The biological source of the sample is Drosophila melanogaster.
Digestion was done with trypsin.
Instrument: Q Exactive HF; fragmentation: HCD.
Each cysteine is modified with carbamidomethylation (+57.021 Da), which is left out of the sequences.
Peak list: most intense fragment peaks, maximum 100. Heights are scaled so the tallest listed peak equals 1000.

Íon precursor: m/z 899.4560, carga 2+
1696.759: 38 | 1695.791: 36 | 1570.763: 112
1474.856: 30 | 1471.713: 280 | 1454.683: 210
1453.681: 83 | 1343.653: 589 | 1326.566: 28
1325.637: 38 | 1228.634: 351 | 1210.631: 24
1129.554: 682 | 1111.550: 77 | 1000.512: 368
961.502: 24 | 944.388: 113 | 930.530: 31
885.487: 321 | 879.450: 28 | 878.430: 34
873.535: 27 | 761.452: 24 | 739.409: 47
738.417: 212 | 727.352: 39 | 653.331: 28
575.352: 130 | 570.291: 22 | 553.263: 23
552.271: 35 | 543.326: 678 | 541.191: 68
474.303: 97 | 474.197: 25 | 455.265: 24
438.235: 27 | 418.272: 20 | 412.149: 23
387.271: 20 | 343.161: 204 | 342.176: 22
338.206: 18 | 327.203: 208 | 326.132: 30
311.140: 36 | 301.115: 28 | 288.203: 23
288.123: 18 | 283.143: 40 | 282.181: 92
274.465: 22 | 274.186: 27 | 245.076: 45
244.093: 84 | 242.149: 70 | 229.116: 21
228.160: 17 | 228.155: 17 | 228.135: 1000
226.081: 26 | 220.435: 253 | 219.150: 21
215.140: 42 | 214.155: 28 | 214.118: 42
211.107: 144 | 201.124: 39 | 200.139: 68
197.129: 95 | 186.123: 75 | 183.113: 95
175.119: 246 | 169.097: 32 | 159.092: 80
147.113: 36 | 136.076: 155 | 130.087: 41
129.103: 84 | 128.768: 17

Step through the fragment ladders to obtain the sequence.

The precursor sits at m/z 899.4560 with charge 2+, so the neutral mass is 1796.897 Da.

y ions read from the C-terminal end; the starting point is water plus a proton (19.018):
y1 175.119: +156.101 = R
y2 274.186: +99.067 = V
y3 387.271: +113.085 = L/I
y4 474.303: +87.032 = S
y5 575.352: +101.049 = T
y6 738.417: +163.065 = Y
y7 885.487: +147.070 = F
y8 1000.512: +115.025 = D
y9 1129.554: +129.042 = E
y10 1228.634: +99.080 = V
y11 1343.653: +115.019 = D
y12 1471.713: +128.060 = Q
y13 1570.763: +99.050 = V
The whole peptide (MH+) lies 227.14 above the last y ion, matching possibly A + R, or L/I + N, or Q + V (order not shown)

b ions in order from the N-terminus, measured from a proton (1.007):
b2 228.135: +227.128 = possibly A + R, or L/I + N, or Q + V (order not shown)
b3 327.203: +99.068 = V
b4 455.265: +128.062 = Q
b5 570.291: +115.026 = D

These singly charged ions give only part of the sequence: [gap 227.128]VQDVEDFYTSLVR. Read L as L or I.

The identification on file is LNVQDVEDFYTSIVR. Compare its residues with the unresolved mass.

227.128: LN, 227.127 by calculation
Calculated mass 1796.894 Da; observed 1796.897 Da.

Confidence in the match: firm, 99%
Peak annotations: 175.119: y1, 274.186: y2, 387.271: y3, 474.303: y4, 575.352: y5, 738.417: y6, 885.487: y7, 1000.512: y8, 1129.554: y9, 1228.634: y10, 1343.653: y11, 1471.713: y12, 1570.763: y13, 228.135: b2, 327.203: b3, 455.265: b4, 570.291: b5, 1111.550: y9-18, 1210.631: y10-18, 1325.637: y11-18, 1453.681: y12-18, 1454.683: y12-17, 727.352: y12-18^2+, 211.107: b2-17, 438.235: b4-17, 552.271: b5-18, 553.263: b5-17, 200.139: a2, 183.113: internal SI-18, 186.123: internal NV-28, 201.124: internal SI, 214.118: internal NV, 244.093: internal QD, 245.076: internal ED, 283.143: internal FY-28, 311.140: internal FY, 342.176: internal NVQ, 343.161: internal VQD, 136.076: imm. Y